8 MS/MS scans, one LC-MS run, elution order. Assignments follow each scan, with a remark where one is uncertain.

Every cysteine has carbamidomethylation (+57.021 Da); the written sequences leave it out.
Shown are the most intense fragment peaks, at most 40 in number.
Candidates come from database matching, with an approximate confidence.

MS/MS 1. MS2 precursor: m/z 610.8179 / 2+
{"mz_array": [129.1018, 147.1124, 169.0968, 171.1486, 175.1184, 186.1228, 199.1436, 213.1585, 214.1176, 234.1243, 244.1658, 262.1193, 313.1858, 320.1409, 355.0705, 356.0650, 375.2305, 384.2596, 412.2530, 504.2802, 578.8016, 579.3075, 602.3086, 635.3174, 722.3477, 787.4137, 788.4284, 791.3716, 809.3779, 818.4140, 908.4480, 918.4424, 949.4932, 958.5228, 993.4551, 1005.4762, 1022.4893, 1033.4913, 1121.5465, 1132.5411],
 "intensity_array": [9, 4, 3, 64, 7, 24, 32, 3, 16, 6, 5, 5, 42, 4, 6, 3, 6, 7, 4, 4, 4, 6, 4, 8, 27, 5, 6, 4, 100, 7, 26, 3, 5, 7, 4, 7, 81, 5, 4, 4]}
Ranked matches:
  VVNVSSMESLR, very high, 99%
Chemical formula: C50H89N15O18S
Calculated mass: 1219.6231 Da
Assigned peaks: 809.3779 [y7] | 1022.4893 [y9] | 171.1486 [a2] | 313.1858 [b3] | 199.1436 [b2] | 722.3477 [y6] | 908.4480 [y8] | 186.1228 [int(VN-CO)] | 214.1176 [int(VN)] | 635.3174 [y5] | 384.2596 [a4] | 175.1184 [y1] | 375.2305 [y3] | 504.2802 [y4] | 412.2530 [b4] | 602.3086 [precursor-NH3++] | 791.3716 [y7-H2O] | 1121.5465 [y10]

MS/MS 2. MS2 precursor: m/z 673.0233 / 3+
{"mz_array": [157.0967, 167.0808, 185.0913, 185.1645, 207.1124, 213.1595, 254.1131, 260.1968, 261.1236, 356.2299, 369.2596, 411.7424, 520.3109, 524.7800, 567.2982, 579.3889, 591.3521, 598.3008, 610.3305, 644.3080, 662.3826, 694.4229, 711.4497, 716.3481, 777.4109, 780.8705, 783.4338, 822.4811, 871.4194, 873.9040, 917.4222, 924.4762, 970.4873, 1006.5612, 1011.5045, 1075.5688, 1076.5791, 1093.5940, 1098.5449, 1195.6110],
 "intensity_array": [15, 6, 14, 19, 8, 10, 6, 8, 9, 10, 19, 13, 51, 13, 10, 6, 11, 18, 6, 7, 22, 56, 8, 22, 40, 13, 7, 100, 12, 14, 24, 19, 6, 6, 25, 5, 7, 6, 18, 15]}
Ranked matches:
  VIRPLDQPSSFDAAPYIK, very high, 99%
Chemical formula: C93H145N23O27
Calculated mass: 2016.0680 Da
Assigned peaks: 822.4811 [b7] | 694.4229 [b6] | 520.3109 [y4] | 777.4109 [y7] | 1011.5045 [y9] | 662.3826 [y6] | 185.1645 [a2] | 369.2596 [b3] | 924.4762 [y8] | 1098.5449 [y10] | 598.3008 [y11++] | 157.0967 [int(PS-CO)] | 1195.6110 [y11] | 185.0913 [int(PS)] | 411.7424 [b7++] | 591.3521 [y5] | 213.1595 [b2] | 261.1236 [int(PY)] | 260.1968 [y2] | 1076.5791 [b10-NH3] | 1093.5940 [b10] | 1006.5612 [b9] | 579.3889 [b5] | 167.0808 [int(PS-H2O)] | 1075.5688 [b10-H2O]

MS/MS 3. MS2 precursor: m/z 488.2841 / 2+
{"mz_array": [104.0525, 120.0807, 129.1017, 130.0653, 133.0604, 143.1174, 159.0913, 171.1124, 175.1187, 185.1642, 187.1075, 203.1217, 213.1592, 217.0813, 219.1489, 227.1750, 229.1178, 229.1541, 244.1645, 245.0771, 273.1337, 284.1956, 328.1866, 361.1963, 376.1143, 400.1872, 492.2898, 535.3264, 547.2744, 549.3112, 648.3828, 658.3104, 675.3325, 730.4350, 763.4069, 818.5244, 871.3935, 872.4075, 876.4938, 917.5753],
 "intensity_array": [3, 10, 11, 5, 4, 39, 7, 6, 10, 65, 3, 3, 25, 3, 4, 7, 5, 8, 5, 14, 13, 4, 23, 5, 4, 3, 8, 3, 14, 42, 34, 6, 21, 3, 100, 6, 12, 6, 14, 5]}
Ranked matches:
  VLDVGFLGR, very high, 99%
Chemical formula: C45H74N12O12
Calculated mass: 974.5549 Da
Assigned peaks: 763.4069 [y7] | 185.1642 [a2] | 549.3112 [y5] | 143.1174 [int(LG-CO)] | 648.3828 [y6] | 213.1592 [b2] | 328.1866 [b3] | 876.4938 [y8] | 120.0807 [Imm-F] | 175.1187 [y1] | 492.2898 [y4] | 171.1124 [int(LG)] | 229.1178 [int(LD)]

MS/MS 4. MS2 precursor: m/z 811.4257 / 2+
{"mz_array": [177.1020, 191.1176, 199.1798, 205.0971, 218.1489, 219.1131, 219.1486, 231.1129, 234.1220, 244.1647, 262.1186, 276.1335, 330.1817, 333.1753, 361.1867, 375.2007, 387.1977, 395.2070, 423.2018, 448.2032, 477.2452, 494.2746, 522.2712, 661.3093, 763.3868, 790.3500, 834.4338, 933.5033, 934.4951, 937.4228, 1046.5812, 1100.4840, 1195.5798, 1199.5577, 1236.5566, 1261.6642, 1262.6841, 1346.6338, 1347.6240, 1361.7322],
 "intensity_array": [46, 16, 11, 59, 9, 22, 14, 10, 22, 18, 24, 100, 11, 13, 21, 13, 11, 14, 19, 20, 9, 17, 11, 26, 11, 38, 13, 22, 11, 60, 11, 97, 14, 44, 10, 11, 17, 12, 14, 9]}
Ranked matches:
  NFVSQIVAENLYPK, very high, 99%
Chemical formula: C75H116N18O22
Calculated mass: 1620.8512 Da
Protein: Torsin (Tor1b, A0A8C2N1C1)
Residues: 113-126
Assigned peaks: 262.1186 [b2] | 234.1220 [a2] | 933.5033 [y8] | 361.1867 [b3] | 244.1647 [y2] | 834.4338 [y7] | 1046.5812 [y9] | 1261.6642 [y11] | 763.3868 [y6]
Further peaks fit a co-eluting peptide: GFAFVYFENVDDAK, 2+, precursor 811.38. Ions: 205.0971 [b2] | 218.1489 [y2] | 276.1335 [b3] | 333.1753 [y3] | 423.2018 [b4] | 448.2032 [y4] | 522.2712 [b5] | 661.3093 [y6] | 790.3500 [y7] | 937.4228 [y8] | 1100.4840 [y9] | 1199.5577 [y10]

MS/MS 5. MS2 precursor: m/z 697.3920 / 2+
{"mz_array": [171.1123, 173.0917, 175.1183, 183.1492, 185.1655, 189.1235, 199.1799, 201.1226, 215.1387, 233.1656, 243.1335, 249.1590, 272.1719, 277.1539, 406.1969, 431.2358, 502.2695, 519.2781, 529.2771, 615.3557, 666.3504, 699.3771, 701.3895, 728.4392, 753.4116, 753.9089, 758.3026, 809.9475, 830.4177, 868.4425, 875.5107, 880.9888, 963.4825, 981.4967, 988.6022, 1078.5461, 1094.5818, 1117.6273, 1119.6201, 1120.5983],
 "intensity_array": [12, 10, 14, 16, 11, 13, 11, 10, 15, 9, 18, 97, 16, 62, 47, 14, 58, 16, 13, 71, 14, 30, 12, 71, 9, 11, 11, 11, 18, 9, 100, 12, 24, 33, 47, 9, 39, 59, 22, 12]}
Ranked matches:
  YLELFLLAQQR, very high, 99%
Chemical formula: C66H104N16O17
Calculated mass: 1392.7765 Da
Protein: Myb-binding protein 1A isoform X3 (Mybbp1a, A0A9J7GDD4)
Residues: 213-223
Assigned peaks: 875.5107 [y7] | 249.1590 [a2] | 728.4392 [y6] | 615.3557 [y5] | 277.1539 [b2] | 1117.6273 [y9] | 502.2695 [y4] | 406.1969 [b3] | 988.6022 [y8] | 243.1335 [int(LE)] | 519.2781 [b4] | 215.1387 [int(LE-CO)] | 175.1183 [y1] | 666.3504 [b5] | 431.2358 [y3]

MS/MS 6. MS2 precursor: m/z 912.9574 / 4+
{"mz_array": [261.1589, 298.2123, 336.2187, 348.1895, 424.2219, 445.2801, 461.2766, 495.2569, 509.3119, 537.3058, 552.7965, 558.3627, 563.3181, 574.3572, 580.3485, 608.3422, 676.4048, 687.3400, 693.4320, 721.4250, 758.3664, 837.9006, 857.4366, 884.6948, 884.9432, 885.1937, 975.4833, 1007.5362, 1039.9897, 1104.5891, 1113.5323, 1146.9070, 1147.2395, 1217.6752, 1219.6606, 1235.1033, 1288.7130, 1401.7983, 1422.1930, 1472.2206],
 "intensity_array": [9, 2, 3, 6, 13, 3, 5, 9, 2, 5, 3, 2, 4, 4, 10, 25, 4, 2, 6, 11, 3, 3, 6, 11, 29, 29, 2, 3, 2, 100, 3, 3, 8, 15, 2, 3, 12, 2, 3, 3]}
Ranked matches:
  IPPNATLVFEVELFEFKGEDLTEDEDGGIIRR, low, 60%
Assigned peaks: 884.9432 [y31++++ isotope] | 885.1937 [y31++++ 2nd isotope] | 884.6948 [y31++++] | 1147.2395 [y30+++ isotope] | 1007.5362 [b18-H2O++] | 837.9006 [y15++] | 1113.5323 [y19++] | 336.2187 [y6++] | 1146.9070 [y30+++] | 1422.1930 [y24++] | 975.4833 [y17++]

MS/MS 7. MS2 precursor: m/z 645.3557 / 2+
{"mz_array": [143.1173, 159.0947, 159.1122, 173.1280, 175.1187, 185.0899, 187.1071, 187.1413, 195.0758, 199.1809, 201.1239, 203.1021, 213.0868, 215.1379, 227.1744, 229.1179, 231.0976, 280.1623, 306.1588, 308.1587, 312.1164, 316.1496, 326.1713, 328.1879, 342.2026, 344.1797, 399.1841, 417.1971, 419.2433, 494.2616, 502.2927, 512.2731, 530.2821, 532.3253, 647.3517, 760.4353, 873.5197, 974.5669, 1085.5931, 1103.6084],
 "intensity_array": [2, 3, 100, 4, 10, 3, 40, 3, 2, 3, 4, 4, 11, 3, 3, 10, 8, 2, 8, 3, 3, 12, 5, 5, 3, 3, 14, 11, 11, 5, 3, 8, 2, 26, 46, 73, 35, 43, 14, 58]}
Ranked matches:
  SVETLLDLIMR, very high, 99%
Chemical formula: C56H100N14O18S
Calculated mass: 1288.7061 Da
Assigned peaks: 159.1122 [a2] | 760.4353 [y6] | 1103.6084 [y9] | 647.3517 [y5] | 974.5669 [y8] | 187.1071 [b2] | 873.5197 [y7] | 532.3253 [y4] | 1085.5931 [y9-H2O] | 399.1841 [b4-H2O] | 316.1496 [b3] | 417.1971 [b4] | 213.0868 [int(ET-H2O)] | 419.2433 [y3] | 229.1179 [int(VE)] | 175.1187 [y1] | 306.1588 [y2] | 512.2731 [b5-H2O] | 231.0976 [int(ET)] | 326.1713 [int(ETL-H2O)] | 201.1239 [int(VE-CO)] | 203.1021 [int(ET-CO)] | 215.1379 [int(TL)] | 342.2026 [int(LLD)] | 344.1797 [int(ETL)] | 199.1809 [int(LL-CO)] | 227.1744 [int(LL)] | 530.2821 [b5]

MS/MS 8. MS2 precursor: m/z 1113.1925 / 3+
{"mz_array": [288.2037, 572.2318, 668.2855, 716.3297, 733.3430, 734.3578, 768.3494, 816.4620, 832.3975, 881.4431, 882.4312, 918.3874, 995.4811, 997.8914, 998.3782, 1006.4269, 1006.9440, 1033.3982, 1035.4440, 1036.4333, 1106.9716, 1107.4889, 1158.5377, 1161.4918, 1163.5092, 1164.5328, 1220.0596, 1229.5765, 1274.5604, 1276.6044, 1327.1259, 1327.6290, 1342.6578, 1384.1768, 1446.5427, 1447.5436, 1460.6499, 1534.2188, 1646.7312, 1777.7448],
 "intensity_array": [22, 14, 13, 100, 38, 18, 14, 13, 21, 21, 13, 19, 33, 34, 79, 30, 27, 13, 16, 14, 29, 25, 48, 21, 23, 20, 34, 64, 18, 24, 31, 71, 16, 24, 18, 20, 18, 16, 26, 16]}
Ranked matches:
  GNVDDALTILLSNPHMWWLQDSDPENNSR, high, 90%
Chemical formula: C144H217N41O49S
Calculated mass: 3336.5470 Da
Assigned peaks: 716.3297 [y6] | 1327.6290 [y22++ isotope] | 1220.0596 [y20++] | 1327.1259 [y22++] | 1006.4269 [y16++] | 1106.9716 [y18++] | 1646.7312 [y13] | 1276.6044 [y21++] | 1163.5092 [y19++] | 1161.4918 [y10] | 881.4431 [b9-H2O] | 918.3874 [y8] | 1274.5604 [y11] | 1460.6499 [y12] | 1534.2188 [y26++] | 1777.7448 [y14] | 768.3494 [b8-H2O] | 572.2318 [b6] | 882.4312 [b9-NH3] | 668.2855 [b7-NH3] | 1033.3982 [y9]

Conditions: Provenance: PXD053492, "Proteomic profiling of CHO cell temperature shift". The sample was taken from Cricetulus griseus. Cleavage enzyme: trypsin. Fragmentation: HCD; instrument: Orbitrap Eclipse.